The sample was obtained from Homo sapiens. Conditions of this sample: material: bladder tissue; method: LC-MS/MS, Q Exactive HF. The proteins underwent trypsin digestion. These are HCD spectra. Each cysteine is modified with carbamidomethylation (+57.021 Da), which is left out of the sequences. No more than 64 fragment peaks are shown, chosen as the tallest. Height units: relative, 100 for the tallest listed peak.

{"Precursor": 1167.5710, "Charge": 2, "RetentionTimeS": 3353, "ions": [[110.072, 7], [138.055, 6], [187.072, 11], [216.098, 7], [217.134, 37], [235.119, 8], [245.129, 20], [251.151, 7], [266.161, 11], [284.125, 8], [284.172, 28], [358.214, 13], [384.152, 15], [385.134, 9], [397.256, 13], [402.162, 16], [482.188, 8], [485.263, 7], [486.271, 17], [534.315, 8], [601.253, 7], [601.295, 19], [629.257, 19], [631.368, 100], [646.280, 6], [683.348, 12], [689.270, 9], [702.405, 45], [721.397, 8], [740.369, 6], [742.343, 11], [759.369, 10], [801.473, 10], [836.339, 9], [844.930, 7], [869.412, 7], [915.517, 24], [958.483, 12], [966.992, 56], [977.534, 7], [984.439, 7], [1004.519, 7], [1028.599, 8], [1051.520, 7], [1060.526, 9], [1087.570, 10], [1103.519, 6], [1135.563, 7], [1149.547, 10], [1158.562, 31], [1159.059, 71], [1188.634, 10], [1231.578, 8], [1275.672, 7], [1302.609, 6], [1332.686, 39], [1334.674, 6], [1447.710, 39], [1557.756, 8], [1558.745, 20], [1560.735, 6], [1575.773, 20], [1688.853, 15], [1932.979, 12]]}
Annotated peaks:
284.17  y2 +HK
397.26  y3 +L
534.32  y4 +H
631.37  y5 +P
702.41  y6 +A
801.47  y7 +V
915.52  y8 +N
1028.60  y9 +I
1188.63  y10 +C
1275.67  y11 +S
1332.69  y12 +G
1447.71  y13 +D
1575.77  y14 +Q
1688.85  y15 +L
844.93  y15^2
1932.98  y17 +PF
966.99  y17^2
216.10  b2 +QS
402.16  b4 +GE
646.28  b6 +PF
759.37  b7 +L
266.16  y2-H2O
1557.76  y14-H2O
1558.75  y14-NH3
958.48  y17-NH3^2
1051.52  y19-NH3^2
384.15  b4-H2O
385.13  b4-NH3
482.19  b5-NH3
629.26  b6-NH3
742.34  b7-NH3
869.41  b8-H2O
984.44  b9-H2O
1158.56  precursor-H2O^2
1159.06  precursor-NH3^2
187.07  GE internal
217.13  PF-CO internal
235.12  PH internal
245.13  PF internal
251.15  HL internal
284.13  GEP internal
358.21  PFL internal
485.26  PHLH internal
486.27  PFLQ internal
601.30  PFLQD internal
110.07  imm(H)
Sequence: QSGEPFLQDGSCINVAPHLHK
Confidence: high
Also possible: none found
Molecular formula: C101H156N30O32S
Precursor mass error: +2.2 ppm
Explained intensity: 86%
Bond coverage: 16 of 20
Protein: Lysine-specific demethylase 3B (KDM3B, Q7LBC6)
Residues: 893-913
Taxon: Homo sapiens
Precursor neutral mass: 2333.127 Da
Residues the ladder does not order: Q1-S2, G3-E4, P5-F6, H20-K21